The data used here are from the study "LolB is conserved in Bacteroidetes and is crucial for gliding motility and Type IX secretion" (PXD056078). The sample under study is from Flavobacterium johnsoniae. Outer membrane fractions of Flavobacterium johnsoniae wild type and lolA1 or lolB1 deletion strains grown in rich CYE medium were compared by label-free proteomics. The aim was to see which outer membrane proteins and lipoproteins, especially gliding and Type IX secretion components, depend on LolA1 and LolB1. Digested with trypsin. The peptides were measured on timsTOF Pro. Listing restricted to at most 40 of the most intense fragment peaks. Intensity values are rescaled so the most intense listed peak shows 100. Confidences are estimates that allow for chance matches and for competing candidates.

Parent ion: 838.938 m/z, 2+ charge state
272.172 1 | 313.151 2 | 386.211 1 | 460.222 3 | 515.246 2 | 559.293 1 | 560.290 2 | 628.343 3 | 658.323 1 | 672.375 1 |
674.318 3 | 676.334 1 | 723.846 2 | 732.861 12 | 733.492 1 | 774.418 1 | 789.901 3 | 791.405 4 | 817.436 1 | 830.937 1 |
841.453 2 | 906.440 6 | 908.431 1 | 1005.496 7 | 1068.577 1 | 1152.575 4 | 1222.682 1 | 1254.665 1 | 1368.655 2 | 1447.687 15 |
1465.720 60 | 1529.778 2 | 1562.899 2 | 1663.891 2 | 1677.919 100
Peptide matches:
* VLPNTFVDYIENPR [99%]
Mods: none | Molecular formula: C77H117N19O23 | Calculated monoisotopic mass: 1675.8570 Da | Cleavages seen: 8 of 13 | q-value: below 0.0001 | Residues whose order the peaks leave open: V1-L2, P3-T5, I10-E11, P13-R14
Peak identities: 272.172 (y2), 313.151 (internal-PNT), 386.211 (y3), 460.222 (internal-PNTF), 628.343 (y5), 672.375 (b6), 674.318 (internal-PNTFVD), 723.846 (y12-H2O++), 732.861 (y12++), 791.405 (y6), 906.440 (y7), 1005.496 (y8), 1152.575 (y9), 1447.687 (y12-NH3)